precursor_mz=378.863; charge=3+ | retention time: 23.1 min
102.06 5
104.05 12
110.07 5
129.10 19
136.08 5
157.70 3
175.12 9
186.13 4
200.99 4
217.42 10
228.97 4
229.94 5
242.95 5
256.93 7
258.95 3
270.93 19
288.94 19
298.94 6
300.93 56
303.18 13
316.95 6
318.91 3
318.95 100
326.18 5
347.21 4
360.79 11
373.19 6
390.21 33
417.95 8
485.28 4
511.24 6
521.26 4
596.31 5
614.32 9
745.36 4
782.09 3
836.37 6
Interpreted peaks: y1 +R at 175.12, y3 +GA at 303.18, y4 +S at 390.21, y5 +M at 521.26, y8 +GEE at 836.37, y10^2 +GK at 511.24, b5 at 485.28, b6 +E at 614.32, b7^2 +M at 373.19, b6-H2O at 596.31, E immonium at 102.06, M immonium at 104.05
Best match: LGKGEEMSGAR, almost certain, 99%
PTMs: none
Theoretical neutral mass: 1133.5499 Da
Explained intensity: 26%
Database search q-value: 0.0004
Precursor neutral mass: 1133.567 Da
Residues the ladder does not order: G2-K3, G4-E5, G9-A10

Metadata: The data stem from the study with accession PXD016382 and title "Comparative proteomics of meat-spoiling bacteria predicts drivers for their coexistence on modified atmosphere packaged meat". Recorded for this sample: material: bacterial cells; medium: meat simulation medium; time: exponential growth phase. Protease for the digest: trypsin. Note that the data were acquired on Q Exactive HF-X with HCD fragmentation.